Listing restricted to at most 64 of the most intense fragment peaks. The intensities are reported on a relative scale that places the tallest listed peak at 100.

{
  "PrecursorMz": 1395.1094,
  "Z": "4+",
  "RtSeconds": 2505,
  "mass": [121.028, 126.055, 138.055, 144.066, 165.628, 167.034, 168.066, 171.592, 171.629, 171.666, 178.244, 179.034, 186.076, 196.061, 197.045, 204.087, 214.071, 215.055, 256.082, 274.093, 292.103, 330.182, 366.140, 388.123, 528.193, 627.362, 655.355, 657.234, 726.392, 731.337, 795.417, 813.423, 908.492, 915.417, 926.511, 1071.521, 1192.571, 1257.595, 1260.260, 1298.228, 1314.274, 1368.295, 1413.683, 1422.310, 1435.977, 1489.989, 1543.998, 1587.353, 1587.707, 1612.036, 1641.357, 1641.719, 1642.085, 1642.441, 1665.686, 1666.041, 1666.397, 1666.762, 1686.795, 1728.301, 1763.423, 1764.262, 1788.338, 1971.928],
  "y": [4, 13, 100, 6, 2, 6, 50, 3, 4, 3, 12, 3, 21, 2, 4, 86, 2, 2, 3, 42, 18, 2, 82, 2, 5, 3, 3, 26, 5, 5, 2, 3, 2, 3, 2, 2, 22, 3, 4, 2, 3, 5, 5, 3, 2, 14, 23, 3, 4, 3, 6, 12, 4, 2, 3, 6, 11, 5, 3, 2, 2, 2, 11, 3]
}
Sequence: FSLLGHASISC(+57.02)TVEN(+2204.77)ETIGVWRPSPPTC(+57.02)EK - 0.90
Modifications: carbamidomethylation on C11, an N-glycan of composition HexNAc4Hex5NeuAc2 on N15 and carbamidomethylation on C28 | Molecular formula: C231H366N46O108S2 | Share of listed intensity explained: 73% | Source protein: C4b-binding protein alpha chain (C4BPA, P04003) | Position in protein: 207-236 | Species: Homo sapiens | Residues whose order the peaks leave open: F1-H6, S10-I18, G19-V20, P23-S24, P25-K30
Interpreted peaks:
138.055 ox HexNAc fragment
144.066 ox HexNAc fragment
168.066 ox HexNAc-2H2O
186.076 ox HexNAc-H2O
204.087 ox HexNAc
274.093 ox NeuAc-H2O
292.103 ox NeuAc
330.182 b3-H2O
366.140 ox HexHexNAc
528.193 ox Hex2HexNAc
627.362 a6
655.355 b6
657.234 ox HexHexNAcNeuAc
726.392 b7
731.337 y6
795.417 b8-H2O
813.423 b8
908.492 b9-H2O
915.417 y8
926.511 b9
1071.521 y9
1192.571 Y1 3+
1257.595 y10
1260.260 Y2 3+
1314.274 Y3 3+
1368.295 Y4 3+
1413.683 y12
1422.310 Y5 3+

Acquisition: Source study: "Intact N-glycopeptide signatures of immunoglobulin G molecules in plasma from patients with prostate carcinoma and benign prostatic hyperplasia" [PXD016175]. The sample was prepared from Homo sapiens. Conditions of this sample: material: blood plasma, purified IgG; clinical group: prostate carcinoma; extract: HILIC N-glycopeptide enrichment. Protease for the digest: trypsin. The measurements used Orbitrap Fusion Lumos as the mass spectrometer and HCD for fragmentation.